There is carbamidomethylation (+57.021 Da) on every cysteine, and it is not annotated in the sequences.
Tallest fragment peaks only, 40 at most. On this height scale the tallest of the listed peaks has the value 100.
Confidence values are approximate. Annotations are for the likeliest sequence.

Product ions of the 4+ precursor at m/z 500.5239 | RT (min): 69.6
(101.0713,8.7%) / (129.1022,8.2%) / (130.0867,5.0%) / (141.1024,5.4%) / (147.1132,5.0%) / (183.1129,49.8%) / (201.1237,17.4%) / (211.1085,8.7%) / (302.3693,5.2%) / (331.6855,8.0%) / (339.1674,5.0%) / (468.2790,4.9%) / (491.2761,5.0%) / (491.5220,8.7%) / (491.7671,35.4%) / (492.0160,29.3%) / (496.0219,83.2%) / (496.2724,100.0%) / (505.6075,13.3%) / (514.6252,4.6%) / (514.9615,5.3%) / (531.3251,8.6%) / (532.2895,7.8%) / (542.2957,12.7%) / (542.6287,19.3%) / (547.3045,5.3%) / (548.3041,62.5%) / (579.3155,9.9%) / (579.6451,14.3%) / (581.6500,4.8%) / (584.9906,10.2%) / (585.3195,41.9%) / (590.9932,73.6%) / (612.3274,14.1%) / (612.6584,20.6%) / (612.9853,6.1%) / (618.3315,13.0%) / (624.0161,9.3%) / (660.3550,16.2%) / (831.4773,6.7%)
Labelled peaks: {"Q immonium": 101.0713, "y1-H2O": 129.1022, "y1-NH3": 130.0867, "y1": 147.1132, "a2": 201.1237, "b2-H2O": 211.1085, "y5²⁺": 331.6855, "b3-H2O": 339.1674, "prec-H2O⁴⁺": 496.0219, "prec-NH3⁴⁺": 496.2724, "y12³⁺": 514.6252, "y12³⁺ isotope": 514.9615, "y4": 531.3251, "b9-H2O²⁺": 547.3045, "y13³⁺": 548.3041, "y14³⁺": 590.9932, "b15³⁺": 618.3315, "y15³⁺": 624.0161, "b11-H2O²⁺": 660.3550}
Sequence: EVQTLRDRLPEMLRDK (confidence 99%)
Modified residues: none | Molecular formula: C84H147N27O27S | Bonds covered: 7 of 15 | Species: Homo sapiens | Observed mass: 1998.066 Da

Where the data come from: This sample is of Homo sapiens origin. Conditions of this sample: material: cultured breast cancer cells. enzyme=trypsin. The experiment used HCD for fragmentation.